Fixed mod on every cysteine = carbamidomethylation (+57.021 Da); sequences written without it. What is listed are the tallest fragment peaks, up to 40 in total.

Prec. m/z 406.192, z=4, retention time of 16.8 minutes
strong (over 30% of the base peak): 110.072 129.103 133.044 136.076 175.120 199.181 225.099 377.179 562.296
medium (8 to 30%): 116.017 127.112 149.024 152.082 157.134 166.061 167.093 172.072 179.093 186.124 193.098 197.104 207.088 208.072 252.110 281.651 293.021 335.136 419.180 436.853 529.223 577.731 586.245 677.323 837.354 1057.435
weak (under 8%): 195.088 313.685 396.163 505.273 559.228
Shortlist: {"LISHNGYCDGKSDR": "near certain"}
Modified residues: only the fixed ones | Elemental formula: C66H104N22O24S | Calculated mass: 1620.7315 Da | Matched intensity: 75% | Backbone bonds with an ion: 9 of 13 | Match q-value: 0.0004 | Measured neutral mass: 1620.739 Da
Fragment annotation: imm H (110.072), y3 (377.179), imm Y (136.076), int. SH (225.099), y1 (175.120), y5 (562.296), a2 (199.181), imm C(cam) (133.044), y5^2 (281.651), y6 (677.323), y7 (837.354), int. SH-CO (197.104), y9^2 (529.223), int. NG (172.072), y10^2 (586.245), y7^2 (419.180), int. NGY (335.136), y11^3 (436.853), y10-NH3^2 (577.731), int. GK (186.124), int. SH-H2O (207.088), int. HN (252.110), y9 (1057.435), int. SHNG (396.163), y4 (505.273)

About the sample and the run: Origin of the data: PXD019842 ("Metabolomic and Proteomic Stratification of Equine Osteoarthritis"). The sample analysed here came from Equus caballus. Recorded for this sample: material: synovial fluid; extract: native (no depletion). Protein digestion was performed with trypsin. Recorded on Q Exactive.